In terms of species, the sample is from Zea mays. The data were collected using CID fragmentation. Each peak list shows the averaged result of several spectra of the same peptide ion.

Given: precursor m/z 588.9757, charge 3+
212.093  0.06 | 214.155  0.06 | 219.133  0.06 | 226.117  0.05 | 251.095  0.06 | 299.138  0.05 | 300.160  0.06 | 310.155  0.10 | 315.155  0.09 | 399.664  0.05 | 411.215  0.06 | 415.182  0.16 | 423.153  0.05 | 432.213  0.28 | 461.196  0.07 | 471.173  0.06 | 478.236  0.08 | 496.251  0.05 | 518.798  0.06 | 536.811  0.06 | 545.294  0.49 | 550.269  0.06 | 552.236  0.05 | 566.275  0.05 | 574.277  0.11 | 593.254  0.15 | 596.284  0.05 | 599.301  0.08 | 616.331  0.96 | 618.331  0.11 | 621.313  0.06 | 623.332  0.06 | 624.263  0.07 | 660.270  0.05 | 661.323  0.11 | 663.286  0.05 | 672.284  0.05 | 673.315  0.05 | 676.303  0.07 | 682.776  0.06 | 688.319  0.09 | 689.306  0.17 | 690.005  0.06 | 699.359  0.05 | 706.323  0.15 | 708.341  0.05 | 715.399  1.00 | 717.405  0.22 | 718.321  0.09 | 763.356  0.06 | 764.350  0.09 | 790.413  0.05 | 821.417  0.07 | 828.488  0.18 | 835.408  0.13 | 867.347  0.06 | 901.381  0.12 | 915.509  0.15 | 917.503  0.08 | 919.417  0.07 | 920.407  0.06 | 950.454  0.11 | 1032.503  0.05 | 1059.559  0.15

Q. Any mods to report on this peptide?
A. No, none to report.

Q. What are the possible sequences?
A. NSLYDLGSSIVAIQER
Estimated probability: 99%
Competing matches: none found

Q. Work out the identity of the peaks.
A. 432.213 (y3) | 545.294 (y4) | 616.331 (y5) | 715.399 (y6) | 828.488 (y7) | 915.509 (y8) | 1059.559 (y10) | 315.155 (b3) | 478.236 (b4) | 593.254 (b5) | 706.323 (b6) | 763.356 (b7) | 415.182 (y3-NH3) | 599.301 (y5-NH3) | 300.160 (y5-NH3^2) | 461.196 (b4-NH3) | 688.319 (b6-H2O) | 689.306 (b6-NH3) | 919.417 (b9-H2O) | 920.407 (b9-NH3) | 1032.503 (b10-H2O)

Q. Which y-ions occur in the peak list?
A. y3, y4, y5, y6, y7, y8 and y10.

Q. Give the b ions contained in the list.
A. b3, b4, b5, b6 and b7.